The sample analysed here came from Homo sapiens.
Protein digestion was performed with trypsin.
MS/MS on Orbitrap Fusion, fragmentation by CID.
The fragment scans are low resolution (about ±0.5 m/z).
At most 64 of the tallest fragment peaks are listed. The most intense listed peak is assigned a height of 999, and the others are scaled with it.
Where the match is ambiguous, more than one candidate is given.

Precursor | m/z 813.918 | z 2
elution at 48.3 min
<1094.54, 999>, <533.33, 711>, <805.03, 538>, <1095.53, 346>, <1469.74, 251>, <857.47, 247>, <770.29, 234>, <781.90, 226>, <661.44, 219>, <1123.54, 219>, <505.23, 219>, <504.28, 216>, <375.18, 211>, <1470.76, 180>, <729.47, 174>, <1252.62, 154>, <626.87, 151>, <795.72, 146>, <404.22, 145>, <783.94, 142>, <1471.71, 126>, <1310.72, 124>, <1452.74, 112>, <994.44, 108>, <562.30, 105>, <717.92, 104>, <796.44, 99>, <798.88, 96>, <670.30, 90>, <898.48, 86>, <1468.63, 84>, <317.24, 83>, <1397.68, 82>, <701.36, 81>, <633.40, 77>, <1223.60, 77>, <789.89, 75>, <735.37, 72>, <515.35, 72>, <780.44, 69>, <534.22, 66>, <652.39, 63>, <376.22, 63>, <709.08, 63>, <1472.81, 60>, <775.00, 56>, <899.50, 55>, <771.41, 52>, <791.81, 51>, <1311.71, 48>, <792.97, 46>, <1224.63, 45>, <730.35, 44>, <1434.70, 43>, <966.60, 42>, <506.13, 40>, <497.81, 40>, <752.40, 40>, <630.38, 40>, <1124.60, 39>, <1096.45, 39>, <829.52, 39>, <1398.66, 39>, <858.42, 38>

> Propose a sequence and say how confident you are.
(tmt)-SSEPVQHEESIR
P(correct): 99%

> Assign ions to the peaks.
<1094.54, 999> y9, <533.33, 711> b3, <805.03, 538> precursor-H2O^2+, <1095.53, 346> y9 iso1, <1469.74, 251> ?, <857.47, 247> b6, <770.29, 234> y6, <781.90, 226> ?, <661.44, 219> ?, <1123.54, 219> b8, <505.23, 219> a3, <504.28, 216> y4, <375.18, 211> y3, <1470.76, 180> ?, <729.47, 174> b5, <1252.62, 154> b9, <626.87, 151> b9^2+, <795.72, 146> ?, <404.22, 145> b2, <783.94, 142> ?, <1471.71, 126> ?, <1310.72, 124> y11, <1452.74, 112> b11, <994.44, 108> b7, <562.30, 105> b8^2+, <717.92, 104> ?, <796.44, 99> ?, <798.88, 96> ?, <670.30, 90> b10^2+, <898.48, 86> y7, <1468.63, 84> ?, <317.24, 83> b1, <1397.68, 82> ?, <701.36, 81> a5, <633.40, 77> y5, <1223.60, 77> y10, <789.89, 75> ?, <735.37, 72> ?, <515.35, 72> b3-H2O, <780.44, 69> ?, <534.22, 66> b3 iso1, <652.39, 63> ?, <376.22, 63> ?, <709.08, 63> ?, <1472.81, 60> ?, <775.00, 56> ?, <899.50, 55> y7 iso1, <771.41, 52> y6 iso1, <791.81, 51> ?, <1311.71, 48> ?, <792.97, 46> ?, <1224.63, 45> ?, <730.35, 44> b5 iso1, <1434.70, 43> b11-H2O, <966.60, 42> a7, <506.13, 40> ?, <497.81, 40> b7^2+, <752.40, 40> y6-H2O, <630.38, 40> b4, <1124.60, 39> b8 iso1, <1096.45, 39> ?, <829.52, 39> a6, <1398.66, 39> ?, <858.42, 38> b6 iso1

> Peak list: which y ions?
y3, y4, y5, y6, y7, y9, y10 and y11.